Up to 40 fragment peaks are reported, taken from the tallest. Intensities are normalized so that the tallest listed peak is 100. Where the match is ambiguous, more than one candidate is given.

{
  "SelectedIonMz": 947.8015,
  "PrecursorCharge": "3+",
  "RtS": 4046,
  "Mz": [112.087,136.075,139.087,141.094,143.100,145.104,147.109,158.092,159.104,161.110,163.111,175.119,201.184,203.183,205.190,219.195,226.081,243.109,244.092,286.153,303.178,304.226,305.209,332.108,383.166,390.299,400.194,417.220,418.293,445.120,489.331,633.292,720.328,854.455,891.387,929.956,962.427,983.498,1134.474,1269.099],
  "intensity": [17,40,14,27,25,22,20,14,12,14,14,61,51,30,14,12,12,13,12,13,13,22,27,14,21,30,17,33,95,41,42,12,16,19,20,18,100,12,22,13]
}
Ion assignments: 175.12 = y1 | 303.18 = y2 | 417.22 = y3 | 633.29 = y5 | 720.33 = y6 | 891.39 = y8 | 962.43 = y9 | 1134.47 = y11 | 929.96 = y17(2+) | 418.29 = b1 | 489.33 = b2 | 854.46 = b5 | 983.50 = b6 | 158.09 = y1-NH3 | 286.15 = y2-NH3 | 400.19 = y3-NH3 | 390.30 = a1 | 226.08 = int NE-H2O | 243.11 = int NQ | 244.09 = int NE | 332.11 = int SDE | 112.09 = R-NH3 immonium | 136.08 = Y immonium | 305.21 = cleaved tag
Interpretation: [+304.2054]-IAYSDEVRNELLGDAGNSSENQR
Estimated probability: 99%
Modified residues: an iTRAQ 8-plex tag on the N-terminus
Chemical formula: C110[13C]7H189N36[15N]O45
Intensity explained: 65%
Cleavages seen: 12 of 22
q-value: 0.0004
Precursor neutral mass: 2840.383 Da
Stretches of unproven order: Y3-D5, V7-L12, G13-D14, G16-N17, S19-E20

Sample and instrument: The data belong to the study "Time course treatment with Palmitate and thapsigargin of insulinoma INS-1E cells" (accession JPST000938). Species of origin: Rattus rattus. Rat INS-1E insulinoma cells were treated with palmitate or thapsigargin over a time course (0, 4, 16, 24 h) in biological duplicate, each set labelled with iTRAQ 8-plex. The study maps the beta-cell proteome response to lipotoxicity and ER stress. Sample details: material: INS-1E insulinoma cells; strain: INS-1E. Peptides were generated by digestion with trypsin. Mass spectrometer: LTQ Orbitrap Velos. Fragmentation method: HCD.